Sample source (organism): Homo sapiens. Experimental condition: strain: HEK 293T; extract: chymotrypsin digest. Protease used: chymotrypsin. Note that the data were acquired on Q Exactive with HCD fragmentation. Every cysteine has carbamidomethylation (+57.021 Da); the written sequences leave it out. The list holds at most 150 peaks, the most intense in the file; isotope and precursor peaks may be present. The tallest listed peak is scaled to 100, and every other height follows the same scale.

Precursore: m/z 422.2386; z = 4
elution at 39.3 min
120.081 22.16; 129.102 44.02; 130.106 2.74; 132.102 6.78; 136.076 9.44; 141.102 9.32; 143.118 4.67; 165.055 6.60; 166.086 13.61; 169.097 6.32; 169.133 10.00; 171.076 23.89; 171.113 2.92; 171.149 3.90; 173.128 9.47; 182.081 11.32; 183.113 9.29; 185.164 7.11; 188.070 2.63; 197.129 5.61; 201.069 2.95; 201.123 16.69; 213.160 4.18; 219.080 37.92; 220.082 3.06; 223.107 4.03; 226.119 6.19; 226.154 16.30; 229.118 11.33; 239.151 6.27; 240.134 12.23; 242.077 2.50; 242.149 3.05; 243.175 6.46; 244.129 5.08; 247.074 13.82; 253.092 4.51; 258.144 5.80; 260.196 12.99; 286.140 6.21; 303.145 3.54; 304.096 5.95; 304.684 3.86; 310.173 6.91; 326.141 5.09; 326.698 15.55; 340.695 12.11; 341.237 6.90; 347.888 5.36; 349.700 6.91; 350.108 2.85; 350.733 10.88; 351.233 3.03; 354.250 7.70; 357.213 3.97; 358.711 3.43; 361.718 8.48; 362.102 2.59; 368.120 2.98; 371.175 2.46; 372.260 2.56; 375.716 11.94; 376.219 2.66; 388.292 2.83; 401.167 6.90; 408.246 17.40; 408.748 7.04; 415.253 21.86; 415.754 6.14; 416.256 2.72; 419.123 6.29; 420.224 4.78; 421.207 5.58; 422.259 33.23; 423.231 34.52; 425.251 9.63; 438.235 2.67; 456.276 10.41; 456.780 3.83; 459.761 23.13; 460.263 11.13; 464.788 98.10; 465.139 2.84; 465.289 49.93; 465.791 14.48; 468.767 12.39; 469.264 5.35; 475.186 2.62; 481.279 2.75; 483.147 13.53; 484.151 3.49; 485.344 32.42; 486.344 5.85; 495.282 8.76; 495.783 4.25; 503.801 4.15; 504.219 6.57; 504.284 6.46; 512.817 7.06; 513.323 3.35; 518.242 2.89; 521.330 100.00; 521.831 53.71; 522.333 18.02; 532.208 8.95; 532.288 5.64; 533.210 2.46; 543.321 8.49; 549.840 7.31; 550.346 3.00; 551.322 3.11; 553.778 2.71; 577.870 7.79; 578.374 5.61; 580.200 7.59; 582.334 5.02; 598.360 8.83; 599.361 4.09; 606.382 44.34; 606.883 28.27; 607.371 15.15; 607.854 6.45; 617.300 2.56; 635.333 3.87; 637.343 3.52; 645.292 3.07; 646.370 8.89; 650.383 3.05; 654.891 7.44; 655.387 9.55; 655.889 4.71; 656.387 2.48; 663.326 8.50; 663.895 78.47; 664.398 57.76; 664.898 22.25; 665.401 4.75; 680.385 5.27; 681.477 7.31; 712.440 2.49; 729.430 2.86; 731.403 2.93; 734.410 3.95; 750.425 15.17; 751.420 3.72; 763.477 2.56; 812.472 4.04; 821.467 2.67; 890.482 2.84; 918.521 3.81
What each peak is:
132.10: y1 +L
350.73: y5^2
415.25: y6^2 +E
464.79: y7^2 +V
521.33: y8^2 +I
347.89: y8^3
577.87: y9^2 +I
606.38: y10^2 +G
663.90: y11^2 +D
229.12: b2 +LD
475.19: b4 +MD
532.21: b5 +G
645.29: b6 +I
812.47: y6-NH3
456.28: y7-NH3^2
512.82: y8-NH3^2
654.89: y11-H2O^2
655.39: y11-NH3^2
201.12: a2
617.30: a6
286.14: int DGI
304.10: int MDG
357.21: int VEK
362.10: int DMD
419.12: int DMDG
351.23: y5^2 13C
415.75: y6^2 13C
416.26: y6^2 13C2
456.78: y7-NH3^2 13C
465.29: y7^2 13C
465.79: y7^2 13C2
513.32: y8-NH3^2 13C
521.83: y8^2 13C
522.33: y8^2 13C2
533.21: b5 13C
578.37: y9^2 13C
606.88: y10^2 13C
655.89: y11-NH3^2 13C
656.39: y11-NH3^2 13C2
664.40: y11^2 13C
664.90: y11^2 13C2
665.40: y11^2 13C3
Putative peptide: LDMDGIIVEKQRRL (confident)
Theoretical neutral mass: 1684.9294 Da | Explained intensity: 46% | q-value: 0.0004 | Protein: Eukaryotic translation initiation factor 3 subunit A (EIF3A, Q14152) | Position in protein: 342-355 | Species: Homo sapiens
Looks chimeric with: DDHDPVDKIVLQKY/4 at m/z 421.97, with y1 182.08, y2 310.17, b3 368.12, y3 438.24, b4 483.15, y4 551.32, b5 580.20, y5 650.38